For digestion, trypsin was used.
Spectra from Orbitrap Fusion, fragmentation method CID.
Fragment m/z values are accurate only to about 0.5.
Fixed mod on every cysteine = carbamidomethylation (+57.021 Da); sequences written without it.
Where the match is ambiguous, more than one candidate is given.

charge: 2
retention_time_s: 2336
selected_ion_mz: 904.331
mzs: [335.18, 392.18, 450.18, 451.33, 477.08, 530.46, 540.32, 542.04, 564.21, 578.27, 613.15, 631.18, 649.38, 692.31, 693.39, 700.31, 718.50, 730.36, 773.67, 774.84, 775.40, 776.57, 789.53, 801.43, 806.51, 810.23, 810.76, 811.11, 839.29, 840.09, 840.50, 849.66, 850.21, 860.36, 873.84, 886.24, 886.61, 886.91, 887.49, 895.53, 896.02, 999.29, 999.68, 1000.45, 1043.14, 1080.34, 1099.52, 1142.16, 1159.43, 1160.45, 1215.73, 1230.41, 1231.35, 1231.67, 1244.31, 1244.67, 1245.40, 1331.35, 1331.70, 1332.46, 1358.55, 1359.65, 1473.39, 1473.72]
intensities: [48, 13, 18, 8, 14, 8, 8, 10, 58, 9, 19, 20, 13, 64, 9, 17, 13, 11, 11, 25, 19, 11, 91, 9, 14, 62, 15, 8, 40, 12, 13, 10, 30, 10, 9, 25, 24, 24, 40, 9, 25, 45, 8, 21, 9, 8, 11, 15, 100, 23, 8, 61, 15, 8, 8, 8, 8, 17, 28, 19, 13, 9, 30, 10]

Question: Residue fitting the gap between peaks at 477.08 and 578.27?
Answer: The spacing of 101.19 matches threonine (T), whose residue mass is 101.05.

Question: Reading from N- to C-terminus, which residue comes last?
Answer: Arginine, R.

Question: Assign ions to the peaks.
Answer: 335.18 y2 | 450.18 y3 | 477.08 b5 | 564.21 y4 | 578.27 b6 | 631.18 b7-H2O | 649.38 b7 | 692.31 y5 | 693.39 y5 iso1 | 774.84 y12²⁺ | 810.23 y13²⁺ | 839.29 y6 | 840.09 y6 iso1 | 895.53 parent-H2O²⁺ | 999.29 y7 | 1159.43 y8 | 1160.45 y8 iso1 | 1230.41 y9 | 1231.35 y9 iso1 | 1244.31 b11 | 1331.35 y10 | 1358.55 b12 | 1359.65 b12 iso1

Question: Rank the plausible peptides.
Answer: TSAGCTACCFQNDCR
Est. probability: 0.99

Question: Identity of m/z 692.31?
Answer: The peak at m/z 692.31 comes from y5, that is, the last 5 residues (QNDCR), charge 1+.

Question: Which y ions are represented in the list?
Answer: y2, y3, y4, y5, y6, y7, y8, y9, y10, y12 and y13.